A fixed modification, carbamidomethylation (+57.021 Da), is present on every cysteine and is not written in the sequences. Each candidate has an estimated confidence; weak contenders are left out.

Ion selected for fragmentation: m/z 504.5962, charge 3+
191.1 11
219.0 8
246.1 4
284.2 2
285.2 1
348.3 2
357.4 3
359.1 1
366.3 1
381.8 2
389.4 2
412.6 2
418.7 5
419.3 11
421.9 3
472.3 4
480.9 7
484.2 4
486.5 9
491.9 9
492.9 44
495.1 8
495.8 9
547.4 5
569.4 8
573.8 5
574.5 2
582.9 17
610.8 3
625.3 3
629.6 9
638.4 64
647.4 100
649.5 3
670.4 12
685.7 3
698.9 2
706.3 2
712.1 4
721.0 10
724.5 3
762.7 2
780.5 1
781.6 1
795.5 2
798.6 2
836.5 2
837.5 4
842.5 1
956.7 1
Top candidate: AFEAHASQTGPFLK[Label:13C(6)15N(2)] (confidence 0.99)
Precursor mass error: +0.5 ppm
Share of listed intensity explained: 63%
Backbone bonds with an ion: 6 of 13
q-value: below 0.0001
Protein's organism: Staphylococcus aureus
Measured neutral mass: 1510.767 Da
Stretches of unproven order: H5-Q8, G10-K14
Fragment annotation: 569.4 is y5, 670.4 is y6, 547.4 is y10^2, 582.9 is y11^2, 647.4 is y12^2, 721.0 is y13^2, 219.0 is b2, 419.3 is b4, 421.9 is b8^2, 472.3 is b9^2, 573.8 is y11-H2O^2, 638.4 is y12-H2O^2, 491.9 is b10-H2O^2, 191.1 is a2

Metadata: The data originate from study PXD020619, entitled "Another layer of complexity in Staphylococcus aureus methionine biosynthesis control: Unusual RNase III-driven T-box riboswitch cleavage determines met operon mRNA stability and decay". The analysed material came from Staphylococcus aureus subsp. aureus str. Newman. Sample details: strain: Newman; material: cells; medium: chemically defined medium without methionine; treatment: methionine addition after methionine deprivation; dose: 10 mM methionine. The proteins had been digested by trypsin. Fragment masses are of low resolution, good to about 0.5 m/z.